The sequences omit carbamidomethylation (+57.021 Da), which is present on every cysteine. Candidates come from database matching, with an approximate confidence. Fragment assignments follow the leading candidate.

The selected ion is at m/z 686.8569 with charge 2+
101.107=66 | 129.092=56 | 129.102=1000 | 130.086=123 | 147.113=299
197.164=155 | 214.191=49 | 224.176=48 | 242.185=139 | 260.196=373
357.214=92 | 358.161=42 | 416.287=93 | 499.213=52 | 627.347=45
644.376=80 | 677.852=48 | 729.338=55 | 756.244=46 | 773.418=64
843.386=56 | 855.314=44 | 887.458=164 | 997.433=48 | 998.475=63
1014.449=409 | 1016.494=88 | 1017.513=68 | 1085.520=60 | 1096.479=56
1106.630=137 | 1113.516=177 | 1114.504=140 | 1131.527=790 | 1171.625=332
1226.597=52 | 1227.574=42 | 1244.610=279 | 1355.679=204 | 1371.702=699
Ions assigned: 147.11 y1 +K; 260.20 y2 +L; 416.29 y4 +GV; 644.38 y6 +NN; 773.42 y7 +E; 887.46 y8 +N; 1016.49 y9 +E; 1131.53 y10 +D; 1244.61 y11 +I; 242.19 b2 +KI; 357.21 b3 +D; 729.34 b6 +ENE; 843.39 b7 +N; 1014.45 b9 +NG; 1113.52 b10 +V; 1226.60 b11 +L; 129.10 y1-18; 130.09 y1-17; 627.35 y6-17; 1114.50 y10-17; 1227.57 y11-17; 224.18 b2-18; 997.43 b9-17; 499.21 b9-17^2; 1096.48 b10-17; 101.11 a1; 214.19 a2; 1085.52 a10; 677.85 precursor-18^2; 358.16 int(IDE)
Proposed peptides:
#1 KIDENENNGVLK: confident, 99%
Modifications: none
Elemental formula: C57H97N17O22
Calculated monoisotopic mass: 1371.6994 Da
Error: -0.1 ppm
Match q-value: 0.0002
Neutral mass: 1371.699 Da

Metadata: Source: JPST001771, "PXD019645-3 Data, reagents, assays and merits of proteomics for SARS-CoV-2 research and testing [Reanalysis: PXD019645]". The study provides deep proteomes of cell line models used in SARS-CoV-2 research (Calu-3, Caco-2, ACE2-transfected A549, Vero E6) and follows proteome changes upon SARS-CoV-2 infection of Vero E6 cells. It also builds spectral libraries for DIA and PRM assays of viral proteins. Conditions of this sample: material: cells. The protease here was trypsin. Data acquired on Orbitrap Fusion Lumos.